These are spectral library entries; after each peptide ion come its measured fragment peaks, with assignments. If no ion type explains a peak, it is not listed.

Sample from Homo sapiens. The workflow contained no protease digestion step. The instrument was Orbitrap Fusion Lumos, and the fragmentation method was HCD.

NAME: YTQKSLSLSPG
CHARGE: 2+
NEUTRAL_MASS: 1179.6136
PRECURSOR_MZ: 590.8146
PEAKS
136.076;9 Y immonium
157.097;3 internal SP-CO
173.092;100 y2
173.129;2 internal SL-CO
185.092;3 internal SP
201.123;2 internal SL
237.123;5 a2
260.124;16 y3
265.118;3 b2
375.166;2 b3-H2O
581.810;2 precursor-H2O 2+
608.302;3 b5
703.378;2 b6-H2O
721.390;4 b6
790.409;4 b7-H2O
808.420;7 b7
903.496;3 b8-H2O
916.508;2 y9
921.504;5 b8
980.537;2 a9
990.527;9 b9-H2O
1008.536;13 b9
END
How sure: high, 99%

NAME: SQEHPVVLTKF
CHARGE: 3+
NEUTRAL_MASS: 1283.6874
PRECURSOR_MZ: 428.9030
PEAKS
110.071;68 H immonium
120.081;85 F immonium
166.086;62 y1
199.071;12 b2-NH3
216.098;57 b2
277.155;14 y2-NH3
294.181;82 y2
296.197;73 internal PVV
325.223;12 internal LTK-H2O
343.234;13 internal LTK
377.157;14 internal QEH-H2O
395.168;14 internal QEH
395.229;61 y3
402.255;26 y7 2+
409.281;32 internal PVVL
454.204;18 a4
465.172;12 b4-NH3
482.199;47 b4
508.314;57 y4
510.329;33 internal PVVLT
590.823;28 y10-NH3 2+
607.382;68 y5
638.425;25 internal PVVLTK
650.325;12 a6
678.321;32 b6
706.450;14 y6
777.387;32 b7
803.504;100 y7
890.471;12 b8
END
How sure: high, 99%

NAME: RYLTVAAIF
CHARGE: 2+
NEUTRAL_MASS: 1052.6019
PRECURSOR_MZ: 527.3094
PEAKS
120.081;16 F immonium
136.076;5 Y immonium
157.133;1 internal AI-CO
166.086;28 y1
183.112;2 internal TV-H2O
185.128;2 internal AI
201.123;2 internal TV
279.170;8 y2
308.184;2 b5-H2O 2+
352.708;13 b6 2+
388.227;2 b7 2+
534.302;1 b4
633.372;13 b5
704.410;27 b6
747.452;12 a7
775.447;100 b7
860.536;14 a8
888.531;22 b8
END
How sure: high, 99%

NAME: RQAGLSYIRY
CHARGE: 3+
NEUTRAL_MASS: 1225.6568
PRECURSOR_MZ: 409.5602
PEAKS
112.087;3 R-NH3 immonium
136.076;37 Y immonium
173.128;2 internal LS-CO
182.081;3 y1
201.123;2 internal LS
207.116;3 b4 2+
223.108;26 internal SY-CO
251.103;8 internal SY
270.193;4 internal IR
285.167;16 b2
307.175;2 b6 2+
307.670;3 y4 2+
321.156;11 y2-NH3
328.210;5 a3
338.182;16 y2
356.204;15 b3
385.231;15 a4
396.199;4 b4-NH3
413.226;100 b4
433.255;2 y3-H2O
434.239;3 y3-NH3
451.266;73 y3
498.315;39 a5
520.287;4 internal SYIR
526.310;32 b5
585.346;8 a6
595.332;10 b6-H2O
613.342;12 b6
614.330;45 y4
683.350;5 y5-H2O
701.362;61 y5
796.432;2 y6-H2O
814.444;3 y6
END
How sure: high, 99%

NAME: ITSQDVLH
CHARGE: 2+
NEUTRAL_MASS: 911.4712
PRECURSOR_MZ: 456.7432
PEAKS
110.071;17 H immonium
156.077;76 y1
187.144;71 a2
197.129;14 b2-H2O
215.139;39 b2
269.161;56 y2
284.161;7 b3-H2O
331.125;24 internal SQD
368.229;15 y3
430.193;24 internal SQDV
432.172;9 internal TSQD
483.257;25 y4
594.289;16 y5-NH3
611.315;12 y5
626.315;6 b6-H2O
644.325;8 b6
680.338;9 y6-H2O
698.347;100 y6
781.386;11 y7-H2O
799.394;86 y7
END
How sure: high, 99%